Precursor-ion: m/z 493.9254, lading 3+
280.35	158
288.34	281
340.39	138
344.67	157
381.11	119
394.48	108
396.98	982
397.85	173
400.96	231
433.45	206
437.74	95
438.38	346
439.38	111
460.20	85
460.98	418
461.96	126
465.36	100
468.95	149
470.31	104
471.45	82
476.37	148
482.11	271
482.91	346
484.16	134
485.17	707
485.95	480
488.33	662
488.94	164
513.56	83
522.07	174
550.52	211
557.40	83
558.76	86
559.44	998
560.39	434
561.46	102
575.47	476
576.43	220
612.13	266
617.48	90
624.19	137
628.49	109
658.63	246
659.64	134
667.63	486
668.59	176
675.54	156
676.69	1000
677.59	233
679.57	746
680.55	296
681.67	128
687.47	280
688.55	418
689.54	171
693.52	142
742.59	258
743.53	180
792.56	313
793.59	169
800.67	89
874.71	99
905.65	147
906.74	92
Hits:
* KENYASVLHGFSK, probability 0.99
Modifications: none; Theoretical neutral mass: 1478.7518 Da; Explained intensity: 41%; Cleavages seen: 10 of 12; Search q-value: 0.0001; Protein: Cupin type-1 domain-containing protein (SELMODRAFT_159799, D8SZZ4); Organism: Selaginella moellendorffii; Stretches of unproven order: N3-A5
Labelled peaks: y7^2 at 394.48, b7^2 at 396.98, y4 at 438.38, y4 13C at 439.38, prec-H2O^3 at 488.33, b9^2 at 522.07, b10^2 at 550.52, y5-H2O at 557.40, y5 at 575.47, y5 13C at 576.43, y11^2 at 612.13, b11^2 at 624.19, b12^2 at 667.63, y12^2 at 676.69, y6 at 688.55, y6 13C at 689.54, b6 at 693.52, b7 at 792.56, b7 13C at 793.59, y8 at 874.71, b8 at 905.65, b8 13C at 906.74

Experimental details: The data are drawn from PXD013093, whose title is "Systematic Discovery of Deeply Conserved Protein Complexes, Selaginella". Organism of origin: Selaginella moellendorffii. Experimental condition: run type: fraction series; material: green tissue; extract: native protein extract, size exclusion chromatography; fraction: SEC fraction 20. Proteolytic enzyme: trypsin. Recorded on Orbitrap Fusion Lumos. The fragment scans are low resolution (about ±0.5 m/z).